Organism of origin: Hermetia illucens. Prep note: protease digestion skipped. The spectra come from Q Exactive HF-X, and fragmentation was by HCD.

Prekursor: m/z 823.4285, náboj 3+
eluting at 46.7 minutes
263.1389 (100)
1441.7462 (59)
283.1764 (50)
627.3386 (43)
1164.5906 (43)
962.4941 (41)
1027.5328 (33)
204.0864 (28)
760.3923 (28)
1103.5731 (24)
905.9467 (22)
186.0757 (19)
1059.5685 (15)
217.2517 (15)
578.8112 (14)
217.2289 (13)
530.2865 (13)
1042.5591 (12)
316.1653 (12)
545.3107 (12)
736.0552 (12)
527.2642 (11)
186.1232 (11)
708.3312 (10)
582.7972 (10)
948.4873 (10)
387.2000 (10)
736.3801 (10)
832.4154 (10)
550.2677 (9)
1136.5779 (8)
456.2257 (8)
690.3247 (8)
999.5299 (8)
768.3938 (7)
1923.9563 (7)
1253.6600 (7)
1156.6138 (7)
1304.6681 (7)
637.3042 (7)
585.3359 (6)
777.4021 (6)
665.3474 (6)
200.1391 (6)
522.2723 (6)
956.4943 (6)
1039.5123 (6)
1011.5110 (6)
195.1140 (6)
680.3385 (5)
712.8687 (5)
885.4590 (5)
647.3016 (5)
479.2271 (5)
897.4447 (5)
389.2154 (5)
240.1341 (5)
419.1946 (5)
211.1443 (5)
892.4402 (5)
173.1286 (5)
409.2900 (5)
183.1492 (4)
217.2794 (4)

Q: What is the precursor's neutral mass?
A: (m/z − 1.00728) × 3 = 2467.264 Da.

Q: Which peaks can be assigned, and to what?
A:
263.1389	y2
1441.7462	y12
283.1764	internal PGK
1164.5906	b10
962.4941	b16++
1027.5328	b9
760.3923	internal PYKEEL
1103.5731	b19++
905.9467	b15++
545.3107	y5
186.1232	internal GK
582.7972	b10++
832.4154	b14-H2O++
999.5299	a9
768.3938	b13-NH3++
1923.9563	b16
585.3359	b5
956.4943	b8
885.4590	b7
647.3016	internal PYKEE
389.2154	internal PYK
211.1443	internal LP
183.1492	internal LP-CO

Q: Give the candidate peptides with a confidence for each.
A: VRSLEWNAAHPYKEELPGKPF, probability 0.99

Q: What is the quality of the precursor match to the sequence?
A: The theoretical m/z is 823.4289, which gives an error of -0.5 ppm.

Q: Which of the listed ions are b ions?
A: b5, b7, b8, b9, b10, b15, b16 and b19.